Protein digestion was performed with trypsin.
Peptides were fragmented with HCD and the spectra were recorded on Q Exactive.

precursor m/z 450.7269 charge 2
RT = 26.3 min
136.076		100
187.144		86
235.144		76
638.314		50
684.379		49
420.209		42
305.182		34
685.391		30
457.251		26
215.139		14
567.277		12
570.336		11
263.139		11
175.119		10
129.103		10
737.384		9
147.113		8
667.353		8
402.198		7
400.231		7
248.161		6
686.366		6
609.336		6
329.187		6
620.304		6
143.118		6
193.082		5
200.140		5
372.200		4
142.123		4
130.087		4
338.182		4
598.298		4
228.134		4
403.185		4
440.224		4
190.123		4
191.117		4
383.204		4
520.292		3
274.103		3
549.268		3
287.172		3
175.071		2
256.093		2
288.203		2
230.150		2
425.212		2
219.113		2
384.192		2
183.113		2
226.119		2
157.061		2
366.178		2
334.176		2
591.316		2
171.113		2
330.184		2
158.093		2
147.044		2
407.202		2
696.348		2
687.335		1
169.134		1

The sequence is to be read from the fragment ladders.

The precursor's neutral mass is 899.439 Da, given m/z 450.7269 and charge 2+.

The y-ion series, read from the C-terminus, with a start of 19.018 (water plus a proton):
y1 147.113: +128.095 = K
y2 248.161: +101.048 = T
y3 305.182: +57.021 = G
y4 420.209: +115.027 = maybe D
y5 567.277: +147.068 = F
y6 638.314: +71.037 = A
y7 737.384: +99.070 = V
Remainder from the last y ion to MH+: 163.06 = Y

From a start of one proton (1.007), the b ions read from the N-terminal end:
b2 263.139: +262.132 = a gap that fits V + Y (order open)
b3 334.176: +71.037 = A

These singly charged ions give only part of the sequence: YVAF[115.027 Da]GTK.

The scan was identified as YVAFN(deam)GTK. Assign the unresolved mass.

The gap of 115.027 is N(deam), calculated 115.027.
Whole peptide: calculated 899.439 Da, measured 899.439.

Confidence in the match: 99%
Explained peaks:
  129.103 y1-H2O
  130.087 y1-NH3
  136.076 Imm-Y
  143.118 VA-CO internal
  147.113 y1
  171.113 VA internal
  191.117 AF-CO internal
  219.113 AF internal
  230.150 y2-H2O
  235.144 a2
  248.161 y2
  256.093 N(deam)GT-H2O internal
  263.139 b2
  274.103 N(deam)GT internal
  287.172 y3-H2O
  305.182 y3
  334.176 b3
  402.198 y4-H2O
  403.185 y4-NH3
  420.209 y4
  549.268 y5-H2O
  567.277 y5
  620.304 y6-H2O
  638.314 y6
  737.384 y7